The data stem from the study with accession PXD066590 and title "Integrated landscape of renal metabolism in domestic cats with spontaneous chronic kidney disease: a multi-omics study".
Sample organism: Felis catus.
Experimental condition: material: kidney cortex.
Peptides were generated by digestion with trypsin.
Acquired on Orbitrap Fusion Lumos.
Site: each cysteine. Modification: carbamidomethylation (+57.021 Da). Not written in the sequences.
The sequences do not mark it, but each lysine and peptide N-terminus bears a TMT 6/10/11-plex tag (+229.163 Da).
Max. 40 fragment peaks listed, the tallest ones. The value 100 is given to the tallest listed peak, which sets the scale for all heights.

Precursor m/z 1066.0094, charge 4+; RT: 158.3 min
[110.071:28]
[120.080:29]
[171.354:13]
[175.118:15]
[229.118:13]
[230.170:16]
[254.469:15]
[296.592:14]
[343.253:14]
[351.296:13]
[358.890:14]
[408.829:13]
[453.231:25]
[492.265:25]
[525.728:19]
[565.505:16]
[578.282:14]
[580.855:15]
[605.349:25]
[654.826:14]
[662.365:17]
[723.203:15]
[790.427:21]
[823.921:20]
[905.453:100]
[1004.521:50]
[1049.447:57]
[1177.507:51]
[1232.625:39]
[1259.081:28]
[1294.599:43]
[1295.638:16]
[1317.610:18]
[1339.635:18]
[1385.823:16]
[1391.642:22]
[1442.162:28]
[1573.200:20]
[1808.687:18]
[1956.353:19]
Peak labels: {"y_1": 175.118, "y_8": 1049.447, "y_9": 1177.507, "b_2": 492.265, "b_3": 605.349, "b_4": 662.365, "b_5": 790.427, "b_6": 905.453, "b_7": 1004.521, "b_9": 1232.625, "DL internal": 229.118, "H immonium": 110.071, "F immonium": 120.080, "intact tag": 230.170}
Interpretation: FDLGQDVIDFTGHALALYRTDDYLDQPCCETINR [probable, 90%]
Molecular formula: C183[13C]4H283N48[15N]O61S2; Taxon: Felis catus; Stretches of unproven order: F1-D2, I8-D9, F10-D25, P27-N33